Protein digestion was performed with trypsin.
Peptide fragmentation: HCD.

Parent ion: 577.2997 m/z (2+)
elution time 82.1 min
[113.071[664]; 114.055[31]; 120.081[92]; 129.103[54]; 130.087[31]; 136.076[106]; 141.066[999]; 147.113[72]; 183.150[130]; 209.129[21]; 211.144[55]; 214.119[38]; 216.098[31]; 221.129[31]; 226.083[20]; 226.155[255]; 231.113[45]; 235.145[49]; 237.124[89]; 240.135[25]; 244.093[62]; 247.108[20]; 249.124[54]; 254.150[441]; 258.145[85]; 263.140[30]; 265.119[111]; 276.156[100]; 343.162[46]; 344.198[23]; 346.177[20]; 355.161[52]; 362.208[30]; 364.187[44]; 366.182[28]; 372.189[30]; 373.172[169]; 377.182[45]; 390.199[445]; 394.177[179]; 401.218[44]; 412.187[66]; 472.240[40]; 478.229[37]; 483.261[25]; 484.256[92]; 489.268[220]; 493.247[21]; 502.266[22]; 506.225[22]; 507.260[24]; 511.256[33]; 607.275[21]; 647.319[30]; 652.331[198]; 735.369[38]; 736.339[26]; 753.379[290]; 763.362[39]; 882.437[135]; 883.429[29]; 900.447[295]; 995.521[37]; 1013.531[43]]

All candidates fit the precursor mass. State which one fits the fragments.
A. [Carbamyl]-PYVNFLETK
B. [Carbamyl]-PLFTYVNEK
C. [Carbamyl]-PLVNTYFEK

The answer is [Carbamyl]-PLFTYVNEK, option B.

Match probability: 0.99
Fragment ions:
147.113 y1
276.156 y2
390.199 y3
489.268 y4
652.331 y5
753.379 y6
900.447 y7
1013.531 y8
141.066 b1
254.150 b2
401.218 b3
502.266 b4
129.103 y1-18
130.087 y1-17
258.145 y2-18
372.189 y3-18
373.172 y3-17
472.240 y4-17
735.369 y6-18
882.437 y7-18
995.521 y8-18
484.256 b4-18
647.319 b5-18
113.071 a1
226.155 a2
214.119 int(VN)
216.098 int(NE-28)
221.129 int(FT-28)
226.083 int(NE-18)
231.113 int(FT-18)
235.145 int(YV-28)
237.124 int(TY-28)
244.093 int(NE)
247.108 int(TY-18)
249.124 int(FT)
263.140 int(YV)
265.119 int(TY)
343.162 int(VNE)
344.198 int(LFT-18)
346.177 int(TYV-18)
362.208 int(LFT)
364.187 int(TYV)
377.182 int(YVN)
394.177 int(FTY-18)
412.187 int(FTY)
478.229 int(TYVN)
506.225 int(YVNE)
511.256 int(FTYV)
120.081 Imm-F
136.076 Imm-Y